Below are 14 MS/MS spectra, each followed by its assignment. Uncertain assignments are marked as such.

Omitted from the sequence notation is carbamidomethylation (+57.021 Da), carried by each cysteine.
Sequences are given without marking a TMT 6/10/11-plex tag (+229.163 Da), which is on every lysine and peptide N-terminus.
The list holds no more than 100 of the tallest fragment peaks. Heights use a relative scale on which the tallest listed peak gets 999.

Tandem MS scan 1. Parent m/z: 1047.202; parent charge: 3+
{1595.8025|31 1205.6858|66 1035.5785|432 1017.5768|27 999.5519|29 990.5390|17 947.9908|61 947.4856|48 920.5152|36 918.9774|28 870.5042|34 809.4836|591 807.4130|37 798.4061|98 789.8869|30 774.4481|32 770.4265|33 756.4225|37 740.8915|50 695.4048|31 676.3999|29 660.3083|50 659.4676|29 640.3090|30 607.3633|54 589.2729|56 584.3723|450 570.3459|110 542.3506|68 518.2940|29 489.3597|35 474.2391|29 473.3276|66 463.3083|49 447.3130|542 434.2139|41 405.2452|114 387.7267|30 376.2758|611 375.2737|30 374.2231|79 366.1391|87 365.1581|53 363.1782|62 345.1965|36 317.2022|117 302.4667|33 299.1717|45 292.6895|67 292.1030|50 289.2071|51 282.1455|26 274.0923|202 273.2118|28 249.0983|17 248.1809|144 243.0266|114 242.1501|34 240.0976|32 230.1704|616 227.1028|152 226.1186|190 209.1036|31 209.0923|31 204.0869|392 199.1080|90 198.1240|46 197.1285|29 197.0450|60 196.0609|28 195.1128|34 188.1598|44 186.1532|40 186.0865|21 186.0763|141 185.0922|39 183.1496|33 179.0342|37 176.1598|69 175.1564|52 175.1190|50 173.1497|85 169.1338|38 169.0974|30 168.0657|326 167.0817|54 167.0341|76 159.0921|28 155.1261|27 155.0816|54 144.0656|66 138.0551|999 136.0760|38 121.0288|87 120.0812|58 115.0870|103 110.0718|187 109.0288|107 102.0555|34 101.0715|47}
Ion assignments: none made
Likeliest peptide: not identified

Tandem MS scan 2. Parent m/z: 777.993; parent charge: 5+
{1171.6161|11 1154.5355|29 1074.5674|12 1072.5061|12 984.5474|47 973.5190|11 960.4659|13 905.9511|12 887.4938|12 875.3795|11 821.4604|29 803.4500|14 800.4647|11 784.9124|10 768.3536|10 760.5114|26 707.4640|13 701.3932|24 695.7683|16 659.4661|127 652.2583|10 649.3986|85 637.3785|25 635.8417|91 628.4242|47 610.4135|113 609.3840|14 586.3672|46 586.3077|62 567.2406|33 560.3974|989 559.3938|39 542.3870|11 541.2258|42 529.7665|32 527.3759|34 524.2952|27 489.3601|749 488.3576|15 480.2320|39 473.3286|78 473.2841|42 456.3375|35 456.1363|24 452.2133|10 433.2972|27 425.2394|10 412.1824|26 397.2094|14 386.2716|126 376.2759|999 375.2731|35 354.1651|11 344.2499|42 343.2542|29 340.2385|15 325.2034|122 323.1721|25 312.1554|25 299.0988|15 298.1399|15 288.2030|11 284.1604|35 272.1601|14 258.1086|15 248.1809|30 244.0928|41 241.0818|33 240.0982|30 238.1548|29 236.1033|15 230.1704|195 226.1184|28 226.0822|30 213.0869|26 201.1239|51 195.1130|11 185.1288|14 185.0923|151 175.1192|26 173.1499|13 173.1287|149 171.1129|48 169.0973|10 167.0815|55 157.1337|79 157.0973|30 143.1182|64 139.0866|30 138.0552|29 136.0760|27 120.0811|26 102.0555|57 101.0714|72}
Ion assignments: none made
Likeliest peptide: none found

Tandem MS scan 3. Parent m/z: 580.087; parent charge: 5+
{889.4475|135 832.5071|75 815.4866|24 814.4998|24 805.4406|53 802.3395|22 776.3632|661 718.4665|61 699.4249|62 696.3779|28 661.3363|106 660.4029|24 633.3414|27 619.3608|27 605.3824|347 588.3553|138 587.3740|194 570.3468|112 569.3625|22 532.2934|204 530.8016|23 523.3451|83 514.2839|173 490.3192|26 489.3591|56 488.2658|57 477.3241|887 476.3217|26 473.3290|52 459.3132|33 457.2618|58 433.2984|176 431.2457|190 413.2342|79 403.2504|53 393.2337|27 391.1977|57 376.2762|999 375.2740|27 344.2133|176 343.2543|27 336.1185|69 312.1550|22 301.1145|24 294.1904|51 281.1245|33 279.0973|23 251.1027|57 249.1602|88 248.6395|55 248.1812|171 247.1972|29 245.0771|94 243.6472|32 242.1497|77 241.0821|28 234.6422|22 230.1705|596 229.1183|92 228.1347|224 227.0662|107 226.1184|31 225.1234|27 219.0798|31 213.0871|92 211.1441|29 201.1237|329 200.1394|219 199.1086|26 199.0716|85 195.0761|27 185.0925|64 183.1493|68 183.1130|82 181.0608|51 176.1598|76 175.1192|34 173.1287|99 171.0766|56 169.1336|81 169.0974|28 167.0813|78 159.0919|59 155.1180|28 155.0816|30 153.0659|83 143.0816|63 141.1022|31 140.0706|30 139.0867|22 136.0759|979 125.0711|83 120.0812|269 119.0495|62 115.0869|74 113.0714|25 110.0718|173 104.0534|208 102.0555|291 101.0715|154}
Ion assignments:
- y1+, 376.28
- y2+, 477.32
- y3+, 605.38
- y4+, 718.47
- y5+, 832.51
- b1+, 344.21
- b2+, 431.25
- b3+, 532.29
- b4+, 661.34
- b5+, 776.36
- b6+, 889.45
- y2-H2O+, 459.31
- y3-H2O+, 587.37
- y3-NH3+, 588.36
- y3-H2O++, 294.19
- y5-H2O+, 814.50
- y5-NH3+, 815.49
- y10-NH3++, 696.38
- b2-H2O+, 413.23
- b3-H2O+, 514.28
- a2+, 403.25
- a4+, 633.34
- internal LS-CO, 173.13
- internal LS-H2O, 183.11
- internal IN-CO, 200.14
- internal LS, 201.12
- internal ED-H2O, 227.07
- internal IN, 228.13
- internal DI, 229.12
- internal LQ, 242.15
- internal ED, 245.08
- internal DY-CO, 251.10
- internal DY, 279.10
- internal QGD, 301.11
- internal GDY, 336.12
- internal YIN, 391.20
- imm. Q, 101.07
- imm. E, 102.06
- imm. M, 104.05
- imm. Y, 136.08
- intact tag, 230.17
Likeliest peptide: NSTEDIMS[+79.9663]LSTQGDYINLQTK
Confidence: uncertain, 50%
Not ruled out: NSTEDIMSLS[+79.9663]TQGDYINLQTK - outside chance, 30%; NSTEDIMSLST[+79.9663]QGDYINLQTK - outside chance, 15%
Protein match: Ras-related protein Rab-7L1 (RAB29, O14966); Location: 176-196

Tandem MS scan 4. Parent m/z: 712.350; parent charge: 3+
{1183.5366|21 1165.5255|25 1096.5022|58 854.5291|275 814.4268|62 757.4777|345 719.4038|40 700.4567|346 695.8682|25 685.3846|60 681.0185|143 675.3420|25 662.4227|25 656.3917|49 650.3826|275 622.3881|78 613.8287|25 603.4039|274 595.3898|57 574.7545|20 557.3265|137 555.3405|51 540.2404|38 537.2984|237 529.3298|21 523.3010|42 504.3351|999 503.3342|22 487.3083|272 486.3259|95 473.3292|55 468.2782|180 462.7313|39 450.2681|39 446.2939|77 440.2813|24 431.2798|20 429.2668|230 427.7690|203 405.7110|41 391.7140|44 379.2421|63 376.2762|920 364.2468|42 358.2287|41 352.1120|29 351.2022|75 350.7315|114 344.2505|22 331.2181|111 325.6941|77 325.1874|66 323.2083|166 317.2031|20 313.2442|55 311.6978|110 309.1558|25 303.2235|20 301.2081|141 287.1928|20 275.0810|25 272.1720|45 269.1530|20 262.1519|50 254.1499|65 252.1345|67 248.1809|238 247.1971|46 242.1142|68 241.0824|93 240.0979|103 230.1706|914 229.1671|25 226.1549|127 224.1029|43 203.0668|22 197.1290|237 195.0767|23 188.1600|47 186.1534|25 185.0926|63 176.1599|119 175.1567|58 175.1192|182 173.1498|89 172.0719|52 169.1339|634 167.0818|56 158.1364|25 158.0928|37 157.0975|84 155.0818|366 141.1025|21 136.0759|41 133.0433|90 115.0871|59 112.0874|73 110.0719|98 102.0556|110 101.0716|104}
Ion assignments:
- y1+, 376.28
- y2+, 504.34
- y3+, 603.40
- y4+, 700.46
- y4++, 350.73
- y5+, 757.48
- y5++, 379.24
- y6+, 854.53
- y6++, 427.77
- b1+, 331.22
- b2+, 468.28
- y2-H2O+, 486.33
- y2-NH3+, 487.31
- b2-H2O+, 450.27
- b3-H3PO4+, 537.30
- b3-H3PO4++, 269.15
- b4-H3PO4+, 650.38
- b4-H3PO4++, 325.69
- b5-H3PO4++, 405.71
- b6-H3PO4++, 462.73
- b8-H3PO4+, 1096.50
- b9-H3PO4+, 1183.54
- a1+, 303.22
- a2+, 440.28
- internal PG, 155.08
- internal SP-CO, 157.10
- internal SP-H2O, 167.08
- internal PV-CO, 169.13
- internal NG, 172.07
- internal SP, 185.09
- internal PV, 197.13
- internal DS, 203.07
- internal SPG-H2O, 224.10
- internal SPG, 242.11
- internal PGP, 252.13
- internal GPV, 254.15
- internal CN, 275.08
- internal PVQ, 325.19
- internal PGPV, 351.20
- imm. Q, 101.07
- imm. H, 110.07
- imm. C(cam), 133.04
- intact tag, 230.17
Likeliest peptide: THS[+79.9663]LCNGDSPGPVQK
Confidence: secure, 99%
Share of listed intensity explained: 69%; Protein match: Kazrin (KAZN, Q674X7); Location: 344-358

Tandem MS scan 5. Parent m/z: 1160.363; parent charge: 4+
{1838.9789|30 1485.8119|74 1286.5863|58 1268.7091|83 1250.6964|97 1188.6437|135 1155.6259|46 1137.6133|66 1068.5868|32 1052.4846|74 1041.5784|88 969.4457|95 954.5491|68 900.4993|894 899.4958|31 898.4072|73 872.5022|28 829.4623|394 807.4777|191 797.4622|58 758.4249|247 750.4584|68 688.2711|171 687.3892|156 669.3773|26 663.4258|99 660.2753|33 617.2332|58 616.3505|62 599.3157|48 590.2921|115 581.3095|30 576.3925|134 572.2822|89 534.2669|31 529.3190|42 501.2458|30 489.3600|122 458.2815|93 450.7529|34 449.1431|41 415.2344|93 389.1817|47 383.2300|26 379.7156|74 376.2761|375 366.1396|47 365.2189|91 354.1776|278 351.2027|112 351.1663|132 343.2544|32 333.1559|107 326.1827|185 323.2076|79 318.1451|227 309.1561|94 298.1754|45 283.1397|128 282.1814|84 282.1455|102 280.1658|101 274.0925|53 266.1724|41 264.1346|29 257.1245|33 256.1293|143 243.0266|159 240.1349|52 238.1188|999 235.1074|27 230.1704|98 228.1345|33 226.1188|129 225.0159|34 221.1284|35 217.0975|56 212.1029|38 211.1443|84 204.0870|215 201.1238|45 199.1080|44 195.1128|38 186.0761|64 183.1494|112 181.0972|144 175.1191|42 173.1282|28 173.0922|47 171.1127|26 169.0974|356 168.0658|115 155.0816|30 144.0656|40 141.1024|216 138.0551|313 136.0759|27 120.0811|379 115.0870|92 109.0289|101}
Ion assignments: none made
Likeliest peptide: no reliable match

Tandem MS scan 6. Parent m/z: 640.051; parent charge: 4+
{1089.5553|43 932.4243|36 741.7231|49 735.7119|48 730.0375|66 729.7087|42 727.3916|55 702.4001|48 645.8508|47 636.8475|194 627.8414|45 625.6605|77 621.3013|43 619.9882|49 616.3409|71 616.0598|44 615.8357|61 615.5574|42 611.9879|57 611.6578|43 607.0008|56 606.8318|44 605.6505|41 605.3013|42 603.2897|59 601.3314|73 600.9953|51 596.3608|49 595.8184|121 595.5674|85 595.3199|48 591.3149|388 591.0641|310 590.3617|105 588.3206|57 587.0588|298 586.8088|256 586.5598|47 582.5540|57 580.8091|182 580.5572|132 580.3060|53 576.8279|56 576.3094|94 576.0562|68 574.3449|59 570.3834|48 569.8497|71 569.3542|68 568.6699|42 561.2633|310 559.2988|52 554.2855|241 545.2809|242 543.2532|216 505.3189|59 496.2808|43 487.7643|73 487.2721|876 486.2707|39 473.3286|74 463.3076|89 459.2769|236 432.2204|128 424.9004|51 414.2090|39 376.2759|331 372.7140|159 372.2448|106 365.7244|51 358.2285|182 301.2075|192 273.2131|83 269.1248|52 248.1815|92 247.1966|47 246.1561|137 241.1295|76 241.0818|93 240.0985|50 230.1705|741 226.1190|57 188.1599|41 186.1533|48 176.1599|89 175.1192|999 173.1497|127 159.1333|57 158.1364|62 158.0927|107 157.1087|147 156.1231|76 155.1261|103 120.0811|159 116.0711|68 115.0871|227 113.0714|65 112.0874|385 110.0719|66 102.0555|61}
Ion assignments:
- y1+, 175.12
- y3+, 432.22
- y4+, 561.26
- b1+, 301.21
- b2+, 358.23
- b3+, 487.27
- b4+, 588.32
- b5++, 372.71
- y1-H2O+, 157.11
- y1-NH3+, 158.09
- y3-H2O+, 414.21
- y4-H2O+, 543.25
- y8-H3PO4++, 636.85
- b5-NH3+, 727.39
- b7-H3PO4++, 487.76
- b8-H3PO4+, 1089.56
- b8-H3PO4++, 545.28
- a1+, 273.21
- a3+, 459.28
- parent-H3PO4++++, 615.56
- imm. E, 102.06
- imm. R-NH3, 112.09
- imm. F, 120.08
- intact tag, 230.17
Likeliest peptide: AGETRFT[+79.9663]DT[+79.9663]RKDEQER
Confidence: secure, 98%
Share of listed intensity explained: 46%; Protein match: Elongation factor 2 (EEF2, P13639); Location: 51-66

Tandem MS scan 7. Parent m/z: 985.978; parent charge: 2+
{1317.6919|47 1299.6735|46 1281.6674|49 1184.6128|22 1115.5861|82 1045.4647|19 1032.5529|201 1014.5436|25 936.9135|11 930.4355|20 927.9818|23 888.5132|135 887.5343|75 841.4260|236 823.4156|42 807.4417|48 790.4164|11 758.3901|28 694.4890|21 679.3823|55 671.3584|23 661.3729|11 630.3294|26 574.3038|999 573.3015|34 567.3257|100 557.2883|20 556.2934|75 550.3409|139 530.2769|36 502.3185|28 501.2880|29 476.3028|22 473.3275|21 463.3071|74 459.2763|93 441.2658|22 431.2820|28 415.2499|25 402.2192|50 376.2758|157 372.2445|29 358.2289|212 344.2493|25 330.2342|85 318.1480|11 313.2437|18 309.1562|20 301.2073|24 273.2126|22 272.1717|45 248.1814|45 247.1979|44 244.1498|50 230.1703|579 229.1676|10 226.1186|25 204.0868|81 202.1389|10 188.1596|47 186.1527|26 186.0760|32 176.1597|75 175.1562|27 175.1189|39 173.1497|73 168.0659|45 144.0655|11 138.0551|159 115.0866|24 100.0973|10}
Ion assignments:
- y1+, 376.28
- y2+, 463.31
- y3+, 550.34
- y4+, 679.38
- y5+, 807.44
- y7+, 1032.55
- b1+, 358.23
- b2+, 459.28
- b3+, 574.30
- b4+, 671.36
- b5+, 758.39
- y4-H2O+, 661.37
- y5-NH3+, 790.42
- y7-H2O+, 1014.54
- y8-H3PO4+, 1115.59
- y10-H3PO4+, 1299.67
- b2-H2O+, 441.27
- b3-H2O+, 556.29
- b6-H3PO4+, 841.43
- a1+, 330.23
- a2+, 431.28
- internal PQ, 226.12
- intact tag, 230.17
- b3-H2O+ iso1, 557.29
Likeliest peptide: QTDPST[+79.9663]PQQESSK
Confidence: secure, 98%
Share of listed intensity explained: 64%; Protein match: Cyclin-dependent kinase 13 (CDK13, Q14004); Location: 1142-1154

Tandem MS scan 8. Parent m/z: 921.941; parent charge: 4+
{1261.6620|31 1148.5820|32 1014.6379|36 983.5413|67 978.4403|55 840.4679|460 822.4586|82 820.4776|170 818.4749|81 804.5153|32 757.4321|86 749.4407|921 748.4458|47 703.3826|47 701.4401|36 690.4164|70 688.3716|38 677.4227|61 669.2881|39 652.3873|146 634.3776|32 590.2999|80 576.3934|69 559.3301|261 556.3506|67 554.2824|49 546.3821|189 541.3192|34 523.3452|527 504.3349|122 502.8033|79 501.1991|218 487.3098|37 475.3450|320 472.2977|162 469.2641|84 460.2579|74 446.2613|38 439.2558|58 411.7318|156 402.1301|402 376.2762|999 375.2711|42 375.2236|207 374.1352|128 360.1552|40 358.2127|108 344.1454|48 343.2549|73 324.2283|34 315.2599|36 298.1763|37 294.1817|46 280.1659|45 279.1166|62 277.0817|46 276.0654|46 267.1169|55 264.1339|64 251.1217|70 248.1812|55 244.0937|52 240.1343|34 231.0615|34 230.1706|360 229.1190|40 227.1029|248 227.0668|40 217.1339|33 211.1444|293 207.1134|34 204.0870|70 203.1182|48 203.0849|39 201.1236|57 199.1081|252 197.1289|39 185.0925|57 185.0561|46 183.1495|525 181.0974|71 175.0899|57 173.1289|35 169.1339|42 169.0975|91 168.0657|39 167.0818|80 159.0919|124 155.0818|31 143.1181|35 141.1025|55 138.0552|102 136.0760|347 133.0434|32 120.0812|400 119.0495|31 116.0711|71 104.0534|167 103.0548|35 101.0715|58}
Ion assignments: none made
Likeliest peptide: unidentified

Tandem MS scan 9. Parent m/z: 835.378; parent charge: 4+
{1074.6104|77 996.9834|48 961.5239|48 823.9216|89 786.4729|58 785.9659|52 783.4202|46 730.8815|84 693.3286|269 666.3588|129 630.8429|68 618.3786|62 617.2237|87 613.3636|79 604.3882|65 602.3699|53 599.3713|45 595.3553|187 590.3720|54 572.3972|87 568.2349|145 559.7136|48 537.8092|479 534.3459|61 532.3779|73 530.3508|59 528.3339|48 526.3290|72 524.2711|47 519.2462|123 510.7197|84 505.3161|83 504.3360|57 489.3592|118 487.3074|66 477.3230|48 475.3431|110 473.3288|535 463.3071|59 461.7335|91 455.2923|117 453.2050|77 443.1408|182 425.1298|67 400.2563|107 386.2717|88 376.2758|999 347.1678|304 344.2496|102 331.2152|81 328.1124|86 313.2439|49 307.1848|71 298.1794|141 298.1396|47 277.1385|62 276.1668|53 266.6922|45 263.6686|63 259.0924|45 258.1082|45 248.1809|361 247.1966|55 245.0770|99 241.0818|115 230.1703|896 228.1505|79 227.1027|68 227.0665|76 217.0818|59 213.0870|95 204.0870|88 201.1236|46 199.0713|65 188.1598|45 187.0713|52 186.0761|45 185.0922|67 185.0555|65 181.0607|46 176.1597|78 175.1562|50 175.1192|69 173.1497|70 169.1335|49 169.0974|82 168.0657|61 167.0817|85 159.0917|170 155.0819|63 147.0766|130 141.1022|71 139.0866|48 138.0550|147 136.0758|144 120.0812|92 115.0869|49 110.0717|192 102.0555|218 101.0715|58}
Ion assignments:
- y1+, 376.28
- y2+, 532.38
- y2++, 266.69
- y3++, 331.22
- y6+, 961.52
- y7+, 1074.61
- y7++, 537.81
- y9++, 630.84
- y10++, 666.36
- y11++, 730.88
- y12++, 823.92
- b1+, 386.27
- b2++, 277.14
- b7++, 559.71
- b8++, 617.22
- b2-H3PO4+, 455.29
- b2-H3PO4++, 228.15
- b3-H3PO4+, 526.33
- b3-H3PO4++, 263.67
- b4-H3PO4+, 693.33
- b4-H3PO4++, 347.17
- b6-H3PO4++, 453.21
- b7-H3PO4++, 510.72
- b8-H3PO4++, 568.23
- internal AAD, 258.11
- internal PDD, 328.11
- internal PDDD, 443.14
- imm. E, 102.06
- imm. W, 159.09
- intact tag, 230.17
Likeliest peptide: RS[+79.9663]AS[+79.9663]PDDDLGSSNWEAADLGNEERK isolated at M+1
Confidence: probable, 95%
Share of listed intensity explained: 47%; Protein match: Small acidic protein (SMAP, O00193); Location: 14-38

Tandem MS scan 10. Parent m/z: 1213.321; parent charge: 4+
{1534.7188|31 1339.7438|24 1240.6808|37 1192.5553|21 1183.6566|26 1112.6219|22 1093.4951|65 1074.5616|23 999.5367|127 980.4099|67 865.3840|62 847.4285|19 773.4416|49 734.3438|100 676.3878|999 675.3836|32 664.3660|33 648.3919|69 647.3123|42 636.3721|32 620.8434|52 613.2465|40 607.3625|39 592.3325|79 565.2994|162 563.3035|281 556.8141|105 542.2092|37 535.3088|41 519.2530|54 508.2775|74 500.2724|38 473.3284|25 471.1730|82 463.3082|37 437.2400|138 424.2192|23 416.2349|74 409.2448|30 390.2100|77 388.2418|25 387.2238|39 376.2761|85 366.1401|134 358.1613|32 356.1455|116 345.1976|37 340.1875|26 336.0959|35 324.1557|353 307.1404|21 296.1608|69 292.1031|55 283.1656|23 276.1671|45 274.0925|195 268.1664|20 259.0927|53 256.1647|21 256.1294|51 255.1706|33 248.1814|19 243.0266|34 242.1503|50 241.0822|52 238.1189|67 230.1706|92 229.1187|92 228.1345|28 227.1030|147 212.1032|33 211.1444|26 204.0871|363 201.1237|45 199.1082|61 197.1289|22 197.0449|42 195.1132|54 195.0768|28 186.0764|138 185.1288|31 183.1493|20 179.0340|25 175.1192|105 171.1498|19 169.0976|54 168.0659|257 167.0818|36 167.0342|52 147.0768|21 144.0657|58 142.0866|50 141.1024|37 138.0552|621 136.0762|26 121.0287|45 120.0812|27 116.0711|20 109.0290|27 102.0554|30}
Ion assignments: none made
Likeliest peptide: unknown

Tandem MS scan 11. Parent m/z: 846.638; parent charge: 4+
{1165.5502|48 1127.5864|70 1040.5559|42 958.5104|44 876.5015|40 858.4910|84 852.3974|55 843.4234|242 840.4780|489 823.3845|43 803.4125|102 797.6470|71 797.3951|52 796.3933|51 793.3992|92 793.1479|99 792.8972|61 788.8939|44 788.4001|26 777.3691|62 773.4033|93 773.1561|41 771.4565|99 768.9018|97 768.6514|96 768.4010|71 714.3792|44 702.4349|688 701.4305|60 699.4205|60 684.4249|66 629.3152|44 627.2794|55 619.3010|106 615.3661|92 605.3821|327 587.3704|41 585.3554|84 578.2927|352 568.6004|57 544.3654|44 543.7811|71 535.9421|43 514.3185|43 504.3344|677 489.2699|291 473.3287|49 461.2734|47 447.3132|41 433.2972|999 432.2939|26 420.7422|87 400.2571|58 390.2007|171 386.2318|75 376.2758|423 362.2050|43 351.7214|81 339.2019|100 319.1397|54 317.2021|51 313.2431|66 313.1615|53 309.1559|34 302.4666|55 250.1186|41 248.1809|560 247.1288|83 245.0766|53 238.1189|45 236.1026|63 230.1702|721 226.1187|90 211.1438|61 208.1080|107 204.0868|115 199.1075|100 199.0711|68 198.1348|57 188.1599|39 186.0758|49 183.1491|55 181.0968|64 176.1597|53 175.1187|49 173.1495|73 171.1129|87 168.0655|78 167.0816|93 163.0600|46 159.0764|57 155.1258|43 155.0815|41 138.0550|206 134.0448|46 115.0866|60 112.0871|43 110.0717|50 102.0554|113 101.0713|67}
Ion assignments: none made
Likeliest peptide: none found

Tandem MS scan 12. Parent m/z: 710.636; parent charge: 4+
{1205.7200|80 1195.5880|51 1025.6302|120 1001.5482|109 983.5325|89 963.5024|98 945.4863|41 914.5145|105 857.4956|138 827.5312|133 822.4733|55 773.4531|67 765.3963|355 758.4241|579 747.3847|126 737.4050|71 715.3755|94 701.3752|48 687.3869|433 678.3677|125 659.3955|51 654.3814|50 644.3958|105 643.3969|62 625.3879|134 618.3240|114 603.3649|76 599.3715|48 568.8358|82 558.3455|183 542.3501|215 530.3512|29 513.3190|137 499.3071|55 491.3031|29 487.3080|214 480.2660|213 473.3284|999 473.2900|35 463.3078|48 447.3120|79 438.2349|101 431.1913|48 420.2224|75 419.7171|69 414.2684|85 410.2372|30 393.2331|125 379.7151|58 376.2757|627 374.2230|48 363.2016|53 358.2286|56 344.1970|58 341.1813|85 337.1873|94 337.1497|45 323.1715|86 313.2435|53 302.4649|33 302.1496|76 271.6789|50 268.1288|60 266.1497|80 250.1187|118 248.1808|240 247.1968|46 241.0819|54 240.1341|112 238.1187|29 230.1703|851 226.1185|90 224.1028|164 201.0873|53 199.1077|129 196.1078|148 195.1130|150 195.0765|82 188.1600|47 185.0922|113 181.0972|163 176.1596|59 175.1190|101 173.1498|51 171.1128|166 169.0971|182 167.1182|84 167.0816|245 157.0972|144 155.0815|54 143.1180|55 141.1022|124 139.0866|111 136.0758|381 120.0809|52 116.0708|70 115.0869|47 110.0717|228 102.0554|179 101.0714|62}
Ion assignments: none made
Likeliest peptide: not identified

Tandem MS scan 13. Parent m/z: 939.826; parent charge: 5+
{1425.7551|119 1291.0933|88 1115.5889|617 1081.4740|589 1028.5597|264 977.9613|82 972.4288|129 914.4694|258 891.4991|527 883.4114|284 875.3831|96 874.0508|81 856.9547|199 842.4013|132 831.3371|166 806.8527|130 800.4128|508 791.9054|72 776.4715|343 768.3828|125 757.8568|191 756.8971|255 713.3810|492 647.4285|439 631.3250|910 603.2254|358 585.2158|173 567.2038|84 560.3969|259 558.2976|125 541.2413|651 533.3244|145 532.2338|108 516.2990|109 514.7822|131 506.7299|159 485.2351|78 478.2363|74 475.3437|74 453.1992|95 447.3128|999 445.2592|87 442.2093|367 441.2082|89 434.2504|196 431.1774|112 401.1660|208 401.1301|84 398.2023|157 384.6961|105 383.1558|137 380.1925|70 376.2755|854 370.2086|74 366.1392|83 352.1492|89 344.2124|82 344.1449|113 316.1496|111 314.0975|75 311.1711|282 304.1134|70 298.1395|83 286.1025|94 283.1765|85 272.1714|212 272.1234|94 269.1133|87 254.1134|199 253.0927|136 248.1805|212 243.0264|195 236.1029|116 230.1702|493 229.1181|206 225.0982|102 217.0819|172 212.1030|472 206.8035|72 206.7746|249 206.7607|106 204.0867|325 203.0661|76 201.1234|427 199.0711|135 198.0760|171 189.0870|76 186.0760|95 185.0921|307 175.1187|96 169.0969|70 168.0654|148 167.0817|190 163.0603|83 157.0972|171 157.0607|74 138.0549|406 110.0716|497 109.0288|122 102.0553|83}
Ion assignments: none made
Likeliest peptide: not identified

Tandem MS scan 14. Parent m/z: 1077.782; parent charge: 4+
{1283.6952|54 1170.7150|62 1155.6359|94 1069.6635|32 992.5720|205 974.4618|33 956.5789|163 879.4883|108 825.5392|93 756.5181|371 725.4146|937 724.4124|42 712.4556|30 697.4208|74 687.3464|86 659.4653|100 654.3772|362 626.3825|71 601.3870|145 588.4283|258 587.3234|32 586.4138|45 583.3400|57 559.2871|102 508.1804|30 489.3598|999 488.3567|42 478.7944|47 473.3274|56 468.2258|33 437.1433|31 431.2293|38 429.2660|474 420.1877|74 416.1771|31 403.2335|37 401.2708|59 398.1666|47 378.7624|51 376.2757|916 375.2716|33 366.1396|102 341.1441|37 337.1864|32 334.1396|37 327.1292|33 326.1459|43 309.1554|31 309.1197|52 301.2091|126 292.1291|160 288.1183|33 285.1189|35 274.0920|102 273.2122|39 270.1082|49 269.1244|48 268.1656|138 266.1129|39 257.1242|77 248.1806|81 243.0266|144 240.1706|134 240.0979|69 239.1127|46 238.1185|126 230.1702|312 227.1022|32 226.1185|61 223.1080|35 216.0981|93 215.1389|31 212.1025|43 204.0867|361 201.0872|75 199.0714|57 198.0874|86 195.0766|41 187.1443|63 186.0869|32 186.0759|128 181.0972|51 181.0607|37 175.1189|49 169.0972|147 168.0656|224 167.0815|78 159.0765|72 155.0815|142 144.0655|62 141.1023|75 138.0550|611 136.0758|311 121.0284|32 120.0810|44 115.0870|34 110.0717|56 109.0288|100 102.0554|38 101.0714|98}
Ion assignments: none made
Likeliest peptide: no reliable match

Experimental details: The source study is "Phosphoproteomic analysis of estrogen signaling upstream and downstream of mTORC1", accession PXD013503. Sample species: Homo sapiens. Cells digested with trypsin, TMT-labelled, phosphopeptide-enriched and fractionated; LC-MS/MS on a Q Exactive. Mass spectrometer: Q Exactive.